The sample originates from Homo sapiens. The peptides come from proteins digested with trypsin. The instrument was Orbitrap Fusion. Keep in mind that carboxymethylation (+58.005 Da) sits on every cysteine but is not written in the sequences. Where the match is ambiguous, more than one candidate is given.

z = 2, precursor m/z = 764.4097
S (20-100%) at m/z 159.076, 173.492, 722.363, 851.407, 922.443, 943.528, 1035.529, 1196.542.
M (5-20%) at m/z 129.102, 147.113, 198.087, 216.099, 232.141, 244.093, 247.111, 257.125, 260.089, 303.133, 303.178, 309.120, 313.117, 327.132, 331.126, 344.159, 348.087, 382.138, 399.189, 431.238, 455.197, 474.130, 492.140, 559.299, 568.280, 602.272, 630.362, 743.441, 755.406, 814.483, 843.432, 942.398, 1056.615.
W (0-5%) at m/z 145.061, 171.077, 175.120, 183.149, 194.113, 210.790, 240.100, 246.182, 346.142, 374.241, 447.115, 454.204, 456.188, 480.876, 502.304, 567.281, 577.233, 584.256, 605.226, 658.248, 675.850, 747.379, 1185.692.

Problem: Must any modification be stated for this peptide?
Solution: No, none.

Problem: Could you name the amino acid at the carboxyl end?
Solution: Lysine, written K.

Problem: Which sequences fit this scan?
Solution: QSQQLEALQQQVK
Confidence: 99%
Competing matches: none

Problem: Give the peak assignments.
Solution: y1+ = 147.113, y2+ = 246.182, y3+ = 374.241, y4+ = 502.304, y5+ = 630.362, y6+ = 743.441, y7+ = 814.483, y8+ = 943.528, y9+ = 1056.615, b2+ = 216.099, b3+ = 344.159, y1-H2O+ = 129.102, b2-H2O+ = 198.087, b3-NH3+ = 327.132, b4-H2O+ = 454.204, b4-NH3+ = 455.197, b5-NH3+ = 568.280, prec-H2O++ = 755.406
Another precursor seems to contribute: SGDACIAEYQQAGR (2+, m/z 763.83): b2+ = 145.061, y1+ = 175.120, y2+ = 232.141, b3+ = 260.089, y3+ = 303.178, b4+ = 331.126, y4+ = 431.238, b5+ = 492.140, y5+ = 559.299, b6+ = 605.226, y6+ = 722.363, y7+ = 851.407, y8+ = 922.443, y9+ = 1035.529, y10+ = 1196.542